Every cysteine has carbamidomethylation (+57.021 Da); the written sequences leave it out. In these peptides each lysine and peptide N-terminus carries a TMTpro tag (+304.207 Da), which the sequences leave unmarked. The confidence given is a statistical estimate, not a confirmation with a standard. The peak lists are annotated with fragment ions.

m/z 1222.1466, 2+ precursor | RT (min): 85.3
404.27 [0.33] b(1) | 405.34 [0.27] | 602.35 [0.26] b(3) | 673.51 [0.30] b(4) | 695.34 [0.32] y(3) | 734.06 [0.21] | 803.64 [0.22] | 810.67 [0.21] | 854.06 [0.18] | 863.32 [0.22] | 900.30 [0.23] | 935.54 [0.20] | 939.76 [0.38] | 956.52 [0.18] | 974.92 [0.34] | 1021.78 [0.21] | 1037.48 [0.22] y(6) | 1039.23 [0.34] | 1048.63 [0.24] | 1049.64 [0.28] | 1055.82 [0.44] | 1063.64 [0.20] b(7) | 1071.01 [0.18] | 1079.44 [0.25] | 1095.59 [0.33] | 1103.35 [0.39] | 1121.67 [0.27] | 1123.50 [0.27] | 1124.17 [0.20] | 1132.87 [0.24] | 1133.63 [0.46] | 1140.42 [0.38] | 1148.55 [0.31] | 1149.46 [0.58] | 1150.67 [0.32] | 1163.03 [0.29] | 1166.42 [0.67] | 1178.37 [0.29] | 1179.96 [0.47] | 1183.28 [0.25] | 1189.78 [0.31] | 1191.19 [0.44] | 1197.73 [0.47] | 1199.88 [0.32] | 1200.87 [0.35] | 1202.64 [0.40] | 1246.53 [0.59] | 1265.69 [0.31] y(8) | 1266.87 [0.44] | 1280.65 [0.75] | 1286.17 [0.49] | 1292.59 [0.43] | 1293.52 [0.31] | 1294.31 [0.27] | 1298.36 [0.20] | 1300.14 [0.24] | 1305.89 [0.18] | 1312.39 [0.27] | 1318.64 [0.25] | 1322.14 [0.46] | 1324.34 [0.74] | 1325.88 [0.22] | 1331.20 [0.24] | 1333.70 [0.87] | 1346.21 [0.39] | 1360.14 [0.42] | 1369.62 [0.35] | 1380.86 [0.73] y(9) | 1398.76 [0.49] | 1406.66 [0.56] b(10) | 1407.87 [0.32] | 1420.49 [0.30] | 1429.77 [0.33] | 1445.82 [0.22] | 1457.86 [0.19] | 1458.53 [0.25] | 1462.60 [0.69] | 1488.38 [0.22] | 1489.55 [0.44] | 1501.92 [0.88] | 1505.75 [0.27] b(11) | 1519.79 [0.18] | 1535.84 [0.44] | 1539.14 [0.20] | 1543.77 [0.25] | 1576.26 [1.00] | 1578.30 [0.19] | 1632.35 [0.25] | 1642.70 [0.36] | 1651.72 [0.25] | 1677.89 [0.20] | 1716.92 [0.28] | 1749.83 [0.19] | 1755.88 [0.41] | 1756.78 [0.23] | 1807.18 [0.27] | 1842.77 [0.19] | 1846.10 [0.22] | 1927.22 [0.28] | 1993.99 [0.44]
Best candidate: VVVAENFDDIVNEEDK, 90%
PTMs: only the fixed ones
Formula: C95[13C]14H173N21[15N]4O37
Calculated monoisotopic mass: 2442.2775 Da
Matched intensity: 10%
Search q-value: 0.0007
Source protein: Protein disulfide-isomerase A3 (Pdia3, P27773)
Species: Mus musculus
Precursor neutral mass: 2442.279 Da
Order not shown by the fragments: E5-F7, D9-I10, N12-E13, E14-K16

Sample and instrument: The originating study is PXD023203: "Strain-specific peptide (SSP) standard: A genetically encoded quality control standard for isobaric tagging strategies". The sample material stems from Mus musculus. Sample details: material: liver; mixed channels: liver from 8 mouse strains (129S1/SvImJ, A/J, C57BL/6J, CAST/EiJ, NOD/ShiLtJ, NZO/HlLtJ, PWK/PhJ, WSB/EiJ). Digestion was done with trypsin. Measured on Orbitrap Eclipse (CID). Fragment masses are of low resolution, good to about 0.5 m/z.